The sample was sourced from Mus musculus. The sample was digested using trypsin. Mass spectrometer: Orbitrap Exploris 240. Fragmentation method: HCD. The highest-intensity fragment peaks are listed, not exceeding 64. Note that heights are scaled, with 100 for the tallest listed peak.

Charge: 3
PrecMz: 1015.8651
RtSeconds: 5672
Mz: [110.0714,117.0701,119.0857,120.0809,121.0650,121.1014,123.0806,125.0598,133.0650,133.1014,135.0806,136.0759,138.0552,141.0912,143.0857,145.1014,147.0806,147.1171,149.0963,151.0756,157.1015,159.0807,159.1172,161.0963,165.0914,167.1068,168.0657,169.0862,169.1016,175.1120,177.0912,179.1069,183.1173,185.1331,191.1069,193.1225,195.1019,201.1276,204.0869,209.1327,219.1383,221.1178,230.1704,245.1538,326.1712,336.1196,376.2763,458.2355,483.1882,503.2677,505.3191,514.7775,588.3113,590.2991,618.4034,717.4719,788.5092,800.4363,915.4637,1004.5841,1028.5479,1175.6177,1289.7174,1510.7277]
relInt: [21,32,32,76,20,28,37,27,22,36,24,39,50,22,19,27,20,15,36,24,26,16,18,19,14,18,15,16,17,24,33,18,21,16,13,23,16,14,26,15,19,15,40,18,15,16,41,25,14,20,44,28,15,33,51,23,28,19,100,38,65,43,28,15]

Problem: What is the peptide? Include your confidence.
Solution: {"(tmt)-ASDSPIDLFYGDFVGDISEAVIQ(deam)K(tmt)": "99%"}

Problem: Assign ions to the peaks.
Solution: 120.0809 imm(F); 136.0759 imm(Y); 230.1704 whole tag; 326.1712 internal PID; 336.1196 internal YGD; 376.2763 y1; 483.1882 internal FYGD; 503.2677 b3; 505.3191 y2; 590.2991 b4; 618.4034 y3; 717.4719 y4; 788.5092 y5; 800.4363 b6; 915.4637 b7; 1004.5841 y7; 1028.5479 b8; 1175.6177 b9; 1289.7174 y10; 1510.7277 b12

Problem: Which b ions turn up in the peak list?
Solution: b3, b4, b6, b7, b8, b9 and b12.

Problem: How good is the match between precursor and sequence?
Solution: The computed m/z is 1015.8618; the error is therefore +3.2 ppm.

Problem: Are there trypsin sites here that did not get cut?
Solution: None.

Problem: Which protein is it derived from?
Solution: Guanine deaminase (Gda, Q9R111), residues 404 to 427.